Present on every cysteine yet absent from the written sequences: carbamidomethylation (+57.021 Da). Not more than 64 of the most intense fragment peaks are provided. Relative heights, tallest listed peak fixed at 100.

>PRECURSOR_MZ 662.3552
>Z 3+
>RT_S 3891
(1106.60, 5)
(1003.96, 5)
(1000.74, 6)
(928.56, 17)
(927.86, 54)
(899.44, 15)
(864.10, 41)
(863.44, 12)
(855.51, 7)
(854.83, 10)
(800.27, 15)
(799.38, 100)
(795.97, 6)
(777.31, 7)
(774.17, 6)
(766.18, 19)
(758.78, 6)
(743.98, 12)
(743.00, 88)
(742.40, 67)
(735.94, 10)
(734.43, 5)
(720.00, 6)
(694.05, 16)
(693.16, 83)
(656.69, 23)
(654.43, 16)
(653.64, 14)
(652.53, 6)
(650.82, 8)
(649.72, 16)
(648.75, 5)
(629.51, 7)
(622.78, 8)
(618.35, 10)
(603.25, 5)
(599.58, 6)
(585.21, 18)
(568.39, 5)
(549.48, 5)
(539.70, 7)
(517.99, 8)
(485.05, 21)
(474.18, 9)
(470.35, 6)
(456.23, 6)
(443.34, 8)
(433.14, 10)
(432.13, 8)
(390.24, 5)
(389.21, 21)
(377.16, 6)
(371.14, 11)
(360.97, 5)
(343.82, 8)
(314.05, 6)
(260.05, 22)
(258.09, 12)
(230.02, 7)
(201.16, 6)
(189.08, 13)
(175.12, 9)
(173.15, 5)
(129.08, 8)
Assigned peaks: y1 +R at 175.12 | y5 at 599.58 | y9(2+) at 485.05 | y10(2+) +E at 549.48 | y11(2+) +A at 585.21 | y12(2+) +E at 649.72 | y13(2+) +S at 693.16 | y16(2+) +EIV at 863.44 | y17(2+) +A at 899.44 | y18(2+) +G at 927.86 | b2 +MG at 189.08 | b3 +A at 260.05 | a5 at 474.18 | b4-18 or y3-18 at 371.14 | y3 or b4 at 389.21 | y14(2+) or b15(2+) at 742.40 | parent-18(3+) at 656.69
Shortlist:
- MGAEIVSEAEGGRVPLTLR (confidence 0.99)
PTMs: none | Backbone bonds with an ion: 10 of 18 | Protein match: 3-phosphoshikimate 1-carboxyvinyltransferase (aroA, B7KZL6) | Measured neutral mass: 1984.044 Da | Residues whose order the peaks leave open: E4-V6, G11-V14, P15-L18

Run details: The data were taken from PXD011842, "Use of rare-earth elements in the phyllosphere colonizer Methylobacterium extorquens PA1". In terms of species, the sample is from Methylorubrum extorquens PA1. Sample details: strain: PA1; material: bacterial cells; setting: in planta (Arabidopsis thaliana phyllosphere). Enzyme used for proteolysis: trypsin. Fragment spectra were generated by HCD and measured on Orbitrap Fusion. Expect fragment mass errors of up to 0.5 m/z.